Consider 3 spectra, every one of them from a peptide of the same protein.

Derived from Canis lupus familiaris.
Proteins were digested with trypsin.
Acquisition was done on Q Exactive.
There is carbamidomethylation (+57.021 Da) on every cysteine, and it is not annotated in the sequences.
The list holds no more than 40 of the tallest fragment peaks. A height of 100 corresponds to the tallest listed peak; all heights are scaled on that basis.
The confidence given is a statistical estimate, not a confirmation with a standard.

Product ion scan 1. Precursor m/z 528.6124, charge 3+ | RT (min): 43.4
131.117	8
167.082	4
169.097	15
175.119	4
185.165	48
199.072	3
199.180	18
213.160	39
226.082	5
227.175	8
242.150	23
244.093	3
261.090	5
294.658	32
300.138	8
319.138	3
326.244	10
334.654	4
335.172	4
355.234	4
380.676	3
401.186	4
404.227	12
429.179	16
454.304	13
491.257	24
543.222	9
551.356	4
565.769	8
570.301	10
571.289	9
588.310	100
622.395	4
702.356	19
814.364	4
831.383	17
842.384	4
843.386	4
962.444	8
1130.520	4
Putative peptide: VLLQPAMENPSQTR [very high, 99%]
Matched peaks: 169.097 internal PA | 175.119 y1 | 185.165 a2 | 199.180 internal LL-CO | 213.160 b2 | 226.082 internal EN-H2O | 227.175 internal LL | 242.150 internal LQ | 244.093 internal EN | 261.090 internal ME | 294.658 y5++ | 300.138 internal PAM | 326.244 b3 | 355.234 internal LLQ | 404.227 y3 | 429.179 internal PAME | 454.304 b4 | 491.257 y4 | 543.222 internal PAMEN | 551.356 b5 | 565.769 y10++ | 570.301 y5-H2O | 571.289 y5-NH3 | 588.310 y5 | 622.395 b6 | 702.356 y6 | 814.364 y7-NH3 | 831.383 y7 | 962.444 y8 | 1130.520 y10

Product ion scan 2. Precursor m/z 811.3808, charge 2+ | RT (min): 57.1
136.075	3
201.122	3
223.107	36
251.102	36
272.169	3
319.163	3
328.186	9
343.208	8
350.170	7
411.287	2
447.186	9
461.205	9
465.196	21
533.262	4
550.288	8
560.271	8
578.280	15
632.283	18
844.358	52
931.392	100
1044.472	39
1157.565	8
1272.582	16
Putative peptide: SYVDLISPDCEAPR [very high, 99%]
Matched peaks: 136.075 immonium Y | 201.122 internal IS | 223.107 a2 | 251.102 b2 | 272.169 y2 | 328.186 internal VDL | 343.208 y3 | 350.170 b3 | 447.186 b4-H2O | 465.196 b4 | 550.288 a5 | 560.271 b5-H2O | 578.280 b5 | 632.283 y5 | 844.358 y7 | 931.392 y8 | 1044.472 y9 | 1157.565 y10 | 1272.582 y11

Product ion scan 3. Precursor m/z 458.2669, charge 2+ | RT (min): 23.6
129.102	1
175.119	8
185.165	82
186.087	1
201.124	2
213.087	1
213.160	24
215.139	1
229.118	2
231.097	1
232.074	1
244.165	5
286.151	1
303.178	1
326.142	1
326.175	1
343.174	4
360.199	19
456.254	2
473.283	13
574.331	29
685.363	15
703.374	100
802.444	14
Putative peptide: LVETLGQR [very high, 99%]
Matched peaks: 175.119 y1 | 185.165 a2 | 186.087 internal GQ | 201.124 internal VE-CO | 213.087 internal ET-H2O | 213.160 b2 | 215.139 internal TL | 229.118 internal VE | 231.097 internal ET | 286.151 y2-NH3 | 303.178 y2 | 343.174 y3-NH3 | 360.199 y3 | 456.254 y4-NH3 | 473.283 y4 | 574.331 y5 | 685.363 y6-H2O | 703.374 y6 | 802.444 y7

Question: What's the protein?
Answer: Transcobalamin-2 (TCN2, A0A8C0TJF2).

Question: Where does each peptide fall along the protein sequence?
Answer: LVETLGQR (30-37), SYVDLISPDCEAPR (305-318), VLLQPAMENPSQTR (319-332).

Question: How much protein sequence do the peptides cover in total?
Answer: Together they cover 36 out of 450 residues (8%).